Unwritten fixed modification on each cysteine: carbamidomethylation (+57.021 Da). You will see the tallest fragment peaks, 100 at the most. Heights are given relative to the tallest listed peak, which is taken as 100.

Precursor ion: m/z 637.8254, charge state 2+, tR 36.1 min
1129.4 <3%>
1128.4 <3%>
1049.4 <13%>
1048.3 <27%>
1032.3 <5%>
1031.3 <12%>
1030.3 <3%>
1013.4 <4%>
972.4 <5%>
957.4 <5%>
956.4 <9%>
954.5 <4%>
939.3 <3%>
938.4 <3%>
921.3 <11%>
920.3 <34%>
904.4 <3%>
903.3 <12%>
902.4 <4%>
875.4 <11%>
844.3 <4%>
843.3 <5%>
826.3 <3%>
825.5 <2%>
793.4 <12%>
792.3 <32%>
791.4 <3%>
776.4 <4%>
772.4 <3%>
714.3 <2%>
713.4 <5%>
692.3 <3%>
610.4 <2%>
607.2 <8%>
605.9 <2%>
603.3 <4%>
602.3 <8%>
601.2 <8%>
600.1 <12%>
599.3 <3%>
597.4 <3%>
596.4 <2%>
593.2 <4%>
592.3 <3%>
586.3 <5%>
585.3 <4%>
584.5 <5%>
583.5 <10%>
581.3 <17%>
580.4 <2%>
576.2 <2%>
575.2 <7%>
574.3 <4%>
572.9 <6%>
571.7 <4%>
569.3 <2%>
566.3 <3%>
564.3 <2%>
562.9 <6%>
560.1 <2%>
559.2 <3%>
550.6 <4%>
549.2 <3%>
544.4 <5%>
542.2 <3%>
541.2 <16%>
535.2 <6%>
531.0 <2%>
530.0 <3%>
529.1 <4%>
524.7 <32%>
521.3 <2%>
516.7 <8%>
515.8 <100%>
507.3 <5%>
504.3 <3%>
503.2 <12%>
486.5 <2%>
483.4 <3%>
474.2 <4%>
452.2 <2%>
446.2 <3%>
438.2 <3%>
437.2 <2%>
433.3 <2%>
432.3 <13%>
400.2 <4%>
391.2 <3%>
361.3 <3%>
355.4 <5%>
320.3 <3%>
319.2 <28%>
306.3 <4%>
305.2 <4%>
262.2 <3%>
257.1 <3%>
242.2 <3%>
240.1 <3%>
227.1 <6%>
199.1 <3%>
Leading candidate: LLQQCEAIGDK 99%
Formula: C53H91N15O19S
Calculated mass: 1273.6336 Da
Explained intensity: 58%
Bond coverage: 9 of 10
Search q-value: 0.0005
Protein match: Transcriptional regulator ATRX homolog (XNP, Q9GQN5)
Location: 906-916
Observed mass: 1273.636 Da
Annotated peaks: a2 = 199.1; b2 = 227.1; y3 = 319.2; y4 = 432.3; y4 iso1 = 433.3; y5 = 503.2; y5 iso1 = 504.3; y9-H2O^2 = 515.8; y9^2 = 524.7; y10^2 = 581.3; b6 = 772.4; y7 = 792.3; y7 iso1 = 793.4; b7-NH3 = 826.3; b7 = 843.3; y8-H2O = 902.4; y8-NH3 = 903.3; y8-NH3 iso1 = 904.4; y8 = 920.3; y8 iso1 = 921.3; b8-H2O = 938.4; b8 = 956.4; b8 iso1 = 957.4; b9 = 1013.4; y9-H2O = 1030.3; y9-NH3 = 1031.3; y9-NH3 iso1 = 1032.3; y9 = 1048.3; y9 iso1 = 1049.4; b10 = 1128.4

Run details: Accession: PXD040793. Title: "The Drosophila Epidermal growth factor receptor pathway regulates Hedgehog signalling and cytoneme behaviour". The sample originates from Drosophila melanogaster. Recorded for this sample: material: whole larvae; genotype: act-Gal4, Gal80ts > UAS-Ihog-RFP; treatment: RFP-Trap pull-down of Ihog-RFP; time: 18 h transgene expression; extract: RFP-Trap immunoprecipitate. The protease here was trypsin. Tandem mass spectra were obtained on LTQ Orbitrap Velos by means of CID fragmentation. Fragment masses are of low resolution, good to about 0.5 m/z.